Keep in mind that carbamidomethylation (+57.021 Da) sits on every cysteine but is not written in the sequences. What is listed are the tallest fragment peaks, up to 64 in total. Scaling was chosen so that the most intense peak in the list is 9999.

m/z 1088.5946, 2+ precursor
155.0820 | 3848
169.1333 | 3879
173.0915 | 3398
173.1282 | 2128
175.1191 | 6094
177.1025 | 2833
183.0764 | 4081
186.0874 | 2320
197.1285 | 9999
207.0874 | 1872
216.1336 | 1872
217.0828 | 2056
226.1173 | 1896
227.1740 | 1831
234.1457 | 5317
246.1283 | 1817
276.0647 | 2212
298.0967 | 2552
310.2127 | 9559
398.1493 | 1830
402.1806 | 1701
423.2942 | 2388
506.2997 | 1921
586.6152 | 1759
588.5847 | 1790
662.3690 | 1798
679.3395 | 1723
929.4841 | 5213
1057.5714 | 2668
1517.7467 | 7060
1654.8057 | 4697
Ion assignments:
- 175.1191: y1+
- 929.4841: y8+
- 1057.5714: y9+
- 1517.7467: y13+
- 1654.8057: y14+
- 197.1285: b2+
- 310.2127: b3+
- 423.2942: b4+
- 169.1333: a2+
- 155.0820: internal AT-H2O
- 173.0915: internal AT
- 227.1740: internal LL
- 298.0967: internal HC
Peptide call: PVLLVHCATQKPLCLEAAR, 90%
Theoretical neutral mass: 2175.1656 Da
Error: +4.1 ppm
Matched intensity: 61%
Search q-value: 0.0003
Protein: Uncharacterized protein (CHLRE_13g564400v5, A8HRH3)
Species: Chlamydomonas reinhardtii
Precursor neutral mass: 2175.175 Da
Cleavage: one end was not made by the enzyme

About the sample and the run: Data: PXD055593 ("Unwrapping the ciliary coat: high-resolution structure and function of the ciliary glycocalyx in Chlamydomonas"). Sample organism: Chlamydomonas reinhardtii. Recorded for this sample: strain: M32; genotype: wild type; material: isolated cilia. The peptides result from digestion with trypsin. Instrument: Q Exactive HF; fragmentation: HCD.